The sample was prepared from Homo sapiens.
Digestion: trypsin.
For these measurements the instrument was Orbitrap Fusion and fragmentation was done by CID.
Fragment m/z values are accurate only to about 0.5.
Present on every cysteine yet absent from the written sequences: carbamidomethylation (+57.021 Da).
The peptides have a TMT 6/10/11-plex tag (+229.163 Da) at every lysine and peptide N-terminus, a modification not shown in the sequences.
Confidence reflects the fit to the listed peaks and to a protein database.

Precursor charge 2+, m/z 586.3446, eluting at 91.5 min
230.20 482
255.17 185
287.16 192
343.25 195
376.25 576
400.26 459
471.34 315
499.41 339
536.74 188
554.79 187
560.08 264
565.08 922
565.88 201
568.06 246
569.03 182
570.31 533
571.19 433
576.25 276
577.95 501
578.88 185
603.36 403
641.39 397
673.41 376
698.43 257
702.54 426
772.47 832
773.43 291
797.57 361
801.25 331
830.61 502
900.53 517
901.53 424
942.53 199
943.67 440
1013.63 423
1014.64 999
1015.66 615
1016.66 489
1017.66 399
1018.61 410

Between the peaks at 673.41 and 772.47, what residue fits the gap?
The difference is 99.06, which corresponds to valine (V), residue mass 99.07.

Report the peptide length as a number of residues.
It contains 9 residues.

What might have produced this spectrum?
1. GLVAAMQPR (99%)

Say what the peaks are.
mz,ion
255.17,y2-17
287.16,b1
400.26,y3 or b2
471.34,a3
499.41,b3
570.31,b4
641.39,b5
673.41,y6
772.47,y7
773.43,y7 M+1
900.53,b7

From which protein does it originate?
26S proteasome non-ATPase regulatory subunit 2 (PSMD2, Q13200), residues 820 to 828.

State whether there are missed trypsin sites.
No, none.

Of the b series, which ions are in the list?
b1, b3, b4, b5 and b7.